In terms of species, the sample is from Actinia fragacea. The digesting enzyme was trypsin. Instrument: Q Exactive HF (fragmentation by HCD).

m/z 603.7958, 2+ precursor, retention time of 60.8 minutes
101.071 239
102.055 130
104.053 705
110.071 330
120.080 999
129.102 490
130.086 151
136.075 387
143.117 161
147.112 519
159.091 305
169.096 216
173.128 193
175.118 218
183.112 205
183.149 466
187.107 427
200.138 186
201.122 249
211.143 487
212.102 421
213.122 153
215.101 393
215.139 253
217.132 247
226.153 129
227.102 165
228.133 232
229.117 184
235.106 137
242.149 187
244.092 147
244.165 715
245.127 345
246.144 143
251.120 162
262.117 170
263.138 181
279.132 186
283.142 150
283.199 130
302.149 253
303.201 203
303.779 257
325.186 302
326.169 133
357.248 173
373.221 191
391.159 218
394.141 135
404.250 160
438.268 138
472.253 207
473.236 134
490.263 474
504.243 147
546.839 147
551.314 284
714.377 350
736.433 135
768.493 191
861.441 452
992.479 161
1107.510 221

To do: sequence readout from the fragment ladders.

For precursor m/z 603.7958 and charge 2+: neutral mass 1205.577 Da.

Stepping through the y ions from the C-terminus, beginning from water plus a proton (19.018):
y1 147.112: +128.094 = K
y 303.201: +156.089 = a gap, perhaps R, or G + V
y 404.250: +101.049 = T
y 551.314: +147.064 = F
y 714.377: +163.063 = Y
y 861.441: +147.064 = F
y 992.479: +131.038 = M
y 1107.510: +115.031 = D
How far from the last y ion to MH+? 99.07 = V

Putting the steps together: VDMFYFT[gap 156.089]K. This is not a full sequence.

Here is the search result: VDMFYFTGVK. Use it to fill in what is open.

GV weighs 156.090, for the gap of 156.089.
Whole peptide: calculated 1205.579 Da, measured 1205.577.

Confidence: 0.99
Matched peaks:
147.11,y1 +K
303.20,y3 +GV
404.25,y4 +T
551.31,y5 +F
714.38,y6 +Y
861.44,y7 +F
992.48,y8 +M
1107.51,y9 +D
215.10,b2 +VD
129.10,y1-H2O
130.09,y1-NH3
187.11,a2
394.14,internal DMF
104.05,Imm-M
120.08,Imm-F
136.08,Imm-Y